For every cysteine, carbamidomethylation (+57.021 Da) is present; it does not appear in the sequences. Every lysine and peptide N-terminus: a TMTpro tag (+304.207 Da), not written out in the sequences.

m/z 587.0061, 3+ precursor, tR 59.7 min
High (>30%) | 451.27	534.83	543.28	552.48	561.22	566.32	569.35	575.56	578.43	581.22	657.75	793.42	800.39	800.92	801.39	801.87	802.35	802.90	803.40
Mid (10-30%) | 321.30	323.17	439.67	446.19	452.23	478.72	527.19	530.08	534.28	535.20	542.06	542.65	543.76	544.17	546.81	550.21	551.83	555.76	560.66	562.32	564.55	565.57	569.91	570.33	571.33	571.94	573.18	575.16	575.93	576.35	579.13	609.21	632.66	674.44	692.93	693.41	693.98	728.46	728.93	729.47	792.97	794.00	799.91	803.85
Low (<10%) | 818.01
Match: VRPSIVEVEAAER 0.99
Elemental formula: C70[13C]7H132N20[15N]2O24 | Calculated mass: 1757.9960 Da | Error: +0.2 ppm | From protein: Glutamate-1-semialdehyde aminotransferase (KY5_0147c, A0A291Q0Z0) | Protein positions: 103-115 | Organism: Streptomyces formicae | Neutral mass: 1757.996 Da
Fragment assignments:
446.19 → y4
575.16 → y5
674.44 → y6
551.83 → y10²⁺
478.72 → b6²⁺
543.28 → b7²⁺
657.75 → b9²⁺
692.93 → b10²⁺
728.46 → b11²⁺
793.42 → b12²⁺
581.22 → prec-H2O³⁺

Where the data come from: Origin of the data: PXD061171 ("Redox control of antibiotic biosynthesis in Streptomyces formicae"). Taxon: Streptomyces formicae. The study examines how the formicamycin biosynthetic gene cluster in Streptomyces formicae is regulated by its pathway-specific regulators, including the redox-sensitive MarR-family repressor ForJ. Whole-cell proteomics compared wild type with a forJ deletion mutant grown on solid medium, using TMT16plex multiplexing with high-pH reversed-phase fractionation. Digestion was done with trypsin. The peptide ions were fragmented by CID; the mass spectrometer was Orbitrap Eclipse. Low-resolution MS/MS; allow 0.5 m/z on fragment masses.